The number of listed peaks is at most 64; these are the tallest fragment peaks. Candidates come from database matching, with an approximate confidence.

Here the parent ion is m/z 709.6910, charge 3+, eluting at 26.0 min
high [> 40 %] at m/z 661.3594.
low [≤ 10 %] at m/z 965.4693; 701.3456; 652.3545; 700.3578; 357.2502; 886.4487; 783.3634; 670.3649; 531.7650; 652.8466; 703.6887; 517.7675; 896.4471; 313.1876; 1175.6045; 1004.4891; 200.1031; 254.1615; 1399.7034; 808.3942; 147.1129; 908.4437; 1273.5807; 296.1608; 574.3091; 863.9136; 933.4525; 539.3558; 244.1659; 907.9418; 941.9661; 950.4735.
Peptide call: QALAQSEPGQLADSKEETPK
Certainty: 90%
Also possible: none
Modifications: none; Chemical formula: C89H147N25O35; Monoisotopic mass: 2126.0491 Da; Precursor mass error: +1.0 ppm; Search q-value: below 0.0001; Source protein: DNA annealing helicase and endonuclease ZRANB3 (ZRANB3, Q5FWF4); Position in protein: 687-706; Precursor neutral mass: 2126.051 Da; Stretches of unproven order: Q1-A2, A4-Q5, S6-E7, P8-L11, D13-T18
Peak annotations: 147.1129 y1; 200.1031 b2; 244.1659 y2; 296.1608 b3-NH3; 313.1876 b3; 700.3578 y13^2; 703.6887 p-H2O^3; 808.3942 y15^2; 863.9136 y16-NH3^2; 907.9418 y17^2; 908.4437 y17^2 13C; 933.4525 y8; 1004.4891 y9; 1399.7034 y13

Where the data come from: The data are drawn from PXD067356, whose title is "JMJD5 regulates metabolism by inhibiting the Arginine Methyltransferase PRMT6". The study's record names Homo sapiens and Mus musculus. Sample details: genotype: JMJD5 wild type. Protease: trypsin. Instrument: Orbitrap Fusion Lumos; fragmentation: HCD.